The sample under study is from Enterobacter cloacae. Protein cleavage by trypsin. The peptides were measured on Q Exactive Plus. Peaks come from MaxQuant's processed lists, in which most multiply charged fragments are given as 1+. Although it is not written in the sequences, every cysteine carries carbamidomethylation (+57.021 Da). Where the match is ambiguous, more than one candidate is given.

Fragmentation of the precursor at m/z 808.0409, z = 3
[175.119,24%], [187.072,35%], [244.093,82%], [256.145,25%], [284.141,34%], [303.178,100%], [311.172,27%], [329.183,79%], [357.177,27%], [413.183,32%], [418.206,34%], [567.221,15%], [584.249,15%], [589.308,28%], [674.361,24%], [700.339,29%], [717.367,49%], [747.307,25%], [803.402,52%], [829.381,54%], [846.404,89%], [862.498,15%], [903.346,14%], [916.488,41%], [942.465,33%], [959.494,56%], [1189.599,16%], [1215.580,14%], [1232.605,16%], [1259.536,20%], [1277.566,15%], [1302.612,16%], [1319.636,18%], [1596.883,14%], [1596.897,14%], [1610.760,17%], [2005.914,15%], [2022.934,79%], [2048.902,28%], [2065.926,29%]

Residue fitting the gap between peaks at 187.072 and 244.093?
Spacing 57.021 -> glycine (G), residue mass 57.021.

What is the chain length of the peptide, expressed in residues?
20 amino acid residues.

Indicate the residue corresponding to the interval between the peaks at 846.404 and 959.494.
The spacing of 113.090 matches leucine or isoleucine (L/I), whose residue mass is 113.084.

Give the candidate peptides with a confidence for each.
1. GEGIPWEGNYSSWLEQK[Carbamyl]DQR (good, 90%)

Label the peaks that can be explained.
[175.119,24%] y1, [187.072,35%] b2, [244.093,82%] b3, [256.145,25%] internal-PW-CO, [284.141,34%] internal-PW, [303.178,100%] y2, [311.172,27%] ?, [329.183,79%] a4, [357.177,27%] b4, [413.183,32%] internal-PWE, [418.206,34%] y3, [567.221,15%] ?, [584.249,15%] internal-PWEGN, [589.308,28%] y4, [674.361,24%] ?, [700.339,29%] y5-NH3, [717.367,49%] y5, [747.307,25%] internal-PWEGNY, [803.402,52%] ?, [829.381,54%] y6-NH3, [846.404,89%] y6, [862.498,15%] ?, [903.346,14%] ?, [916.488,41%] ?, [942.465,33%] y7-NH3, [959.494,56%] y7, [1189.599,16%] ?, [1215.580,14%] y9-NH3, [1232.605,16%] y9, [1259.536,20%] b12-H2O, [1277.566,15%] ?, [1302.612,16%] y10-NH3, [1319.636,18%] y10, [1596.883,14%] ?, [1596.897,14%] ?, [1610.760,17%] ?, [2005.914,15%] ?, [2022.934,79%] ?, [2048.902,28%] y16-NH3, [2065.926,29%] y16

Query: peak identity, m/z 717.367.
Ion y5 is the peak at m/z 717.367: the last 5 residues (QKDQR), charge 1+.

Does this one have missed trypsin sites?
Missed sites: 0.

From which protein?
Energy-dependent translational throttle protein EttA (yjjK, A0A156Q2S1), residues 235 to 254 (shared; other genes: 2).

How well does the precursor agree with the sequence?
The calculated m/z equals 808.0401; accordingly, the error equals +1.0 ppm.